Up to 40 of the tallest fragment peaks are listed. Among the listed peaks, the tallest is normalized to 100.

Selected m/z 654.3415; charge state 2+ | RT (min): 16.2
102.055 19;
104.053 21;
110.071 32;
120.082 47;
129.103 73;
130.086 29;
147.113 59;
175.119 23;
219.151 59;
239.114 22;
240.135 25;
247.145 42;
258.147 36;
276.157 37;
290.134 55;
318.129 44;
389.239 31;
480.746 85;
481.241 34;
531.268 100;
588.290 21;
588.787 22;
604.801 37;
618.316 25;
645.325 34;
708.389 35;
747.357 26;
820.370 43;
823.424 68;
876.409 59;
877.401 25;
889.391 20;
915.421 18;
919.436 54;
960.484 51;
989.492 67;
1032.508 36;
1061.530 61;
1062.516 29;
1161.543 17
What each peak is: y1+ +K 147.113; y2+ +E 276.157; y3+ +L 389.239; y6+ +GYV 708.389; y7+ +D 823.424; y8+ +H 960.484; y8++ 480.746; y9+ +T 1061.530; y9++ 531.268; y10++ +F 604.801; b2+ +VF 247.145; b7+ 820.370; b8+ +V 919.436; b9+ +L 1032.508; y1-H2O+ 129.103; y1-NH3+ 130.086; y2-H2O+ 258.147; a2+ 219.151; prec-H2O++ 645.325; internal TH 239.114; E immonium 102.055; H immonium 110.071; F immonium 120.082
Possible identities:
1. VFTHDGYVLEK (confidence 99%)
Precursor error: +9.7 ppm | Explained intensity: 67% | Bond coverage: 9 of 10 | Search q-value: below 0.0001 | Protein's organism: Acididesulfobacillus acetoxydans | Order taken from the database: G6-Y7

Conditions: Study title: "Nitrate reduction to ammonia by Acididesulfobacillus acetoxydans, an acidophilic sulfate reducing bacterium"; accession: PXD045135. Origin (species): Acididesulfobacillus acetoxydans. Recorded for this sample: strain: DSM 29876; material: cells; medium: anoxic basal medium with glycerol and yeast extract; time: mid-exponential phase; treatment: nitrate as electron acceptor (20 mM nitrate). Peptides were produced with trypsin as the protease. Spectra from Orbitrap Exploris 480, fragmentation method HCD.